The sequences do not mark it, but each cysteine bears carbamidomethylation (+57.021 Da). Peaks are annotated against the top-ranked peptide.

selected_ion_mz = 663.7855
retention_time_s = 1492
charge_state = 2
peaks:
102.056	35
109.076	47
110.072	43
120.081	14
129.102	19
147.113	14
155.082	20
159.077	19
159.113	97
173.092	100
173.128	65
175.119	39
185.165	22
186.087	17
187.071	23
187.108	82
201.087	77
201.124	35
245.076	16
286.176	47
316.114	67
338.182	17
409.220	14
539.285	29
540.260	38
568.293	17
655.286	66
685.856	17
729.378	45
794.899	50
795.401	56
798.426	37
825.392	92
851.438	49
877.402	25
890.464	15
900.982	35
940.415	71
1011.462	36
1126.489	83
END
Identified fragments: y1 +R = 175.119; y2 +Y = 338.182; y3 +A = 409.220; y4 +M = 540.260; y5 +D = 655.286; y7 +GI = 825.392; y8 +D = 940.415; y9 +A = 1011.462; y10 +D = 1126.489; b2 +AE = 201.087; b3 +D = 316.114; a2 = 173.092; internal-DA-CO = 159.077; internal-DA = 187.071; internal-ED = 245.076; immonium E = 102.056
Top candidate: AEDADGIDMAYR [99%]
Modified residues: none | Mass error: +0.5 ppm | Intensity explained: 47% | Source protein: Alanine--tRNA ligase, cytoplasmic (AARS1, P49588) | Protein's organism: Homo sapiens | Precursor neutral mass: 1325.556 Da

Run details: Source organism: Homo sapiens. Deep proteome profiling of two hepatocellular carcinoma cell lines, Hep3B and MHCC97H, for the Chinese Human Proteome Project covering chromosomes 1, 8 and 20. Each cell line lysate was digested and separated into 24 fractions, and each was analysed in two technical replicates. Sample details: run type: fraction series; strain: Hep3B; material: cells; health: hepatocellular carcinoma; method: Q Exactive, data-dependent LC-MS/MS; fraction: fraction 15. Ion dissociation was performed by HCD.